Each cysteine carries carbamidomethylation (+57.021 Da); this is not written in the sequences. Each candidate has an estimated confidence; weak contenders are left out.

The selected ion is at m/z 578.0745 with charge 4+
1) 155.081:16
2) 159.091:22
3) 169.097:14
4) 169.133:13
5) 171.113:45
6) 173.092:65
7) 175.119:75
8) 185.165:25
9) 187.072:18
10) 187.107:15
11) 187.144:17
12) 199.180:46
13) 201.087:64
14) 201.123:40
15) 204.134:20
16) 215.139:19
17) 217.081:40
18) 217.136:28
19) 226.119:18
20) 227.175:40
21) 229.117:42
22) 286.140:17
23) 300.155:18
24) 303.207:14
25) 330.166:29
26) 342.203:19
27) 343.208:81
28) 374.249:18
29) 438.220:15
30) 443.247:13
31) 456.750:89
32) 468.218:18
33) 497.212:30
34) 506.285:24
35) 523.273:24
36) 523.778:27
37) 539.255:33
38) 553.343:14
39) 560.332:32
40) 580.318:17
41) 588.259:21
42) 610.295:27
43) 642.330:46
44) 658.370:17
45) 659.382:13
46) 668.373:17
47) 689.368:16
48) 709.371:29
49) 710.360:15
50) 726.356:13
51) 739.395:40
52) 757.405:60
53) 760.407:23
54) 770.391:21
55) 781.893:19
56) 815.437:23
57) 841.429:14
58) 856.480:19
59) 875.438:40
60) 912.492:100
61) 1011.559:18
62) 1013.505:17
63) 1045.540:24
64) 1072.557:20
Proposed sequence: KLIEEGSVTDLLVPFDHIVGK (confidence 99%)
PTMs: none
Calculated monoisotopic mass: 2308.2678 Da
Cleavages seen: 10 of 20
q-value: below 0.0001
From protein: DNA-directed RNA polymerase subunit beta (rpoB, Q5LMQ5)
Protein's organism: Ruegeria pomeroyi
Precursor neutral mass: 2308.269 Da
Labelled peaks: y2 +GK (204.134); y3 +V (303.207); y5 +HI (553.343); y6 +D (668.373); y7 +F (815.437); y8 +P (912.492); y8^2 (456.750); y9 +V (1011.559); y9^2 (506.285); b7 (757.405); b8 +V (856.480); b10 +TD (1072.557); y2-NH3 (187.107); b3-H2O^2 (169.133); b7-H2O (739.395); TDL internal (330.166); DLL internal (342.203); TDLL internal (443.247); PFDH internal (497.212); PFDHI internal (610.295); PFDHIV internal (709.371)

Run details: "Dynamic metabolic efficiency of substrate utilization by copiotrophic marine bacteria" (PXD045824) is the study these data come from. Species in the dataset: Alteromonas macleodii and Ruegeria pomeroyi DSS-3. Sample details: strain: DSS-3; material: cells; medium: glucose + acetate. The peptides result from digestion with trypsin. These spectra were measured on Orbitrap Fusion.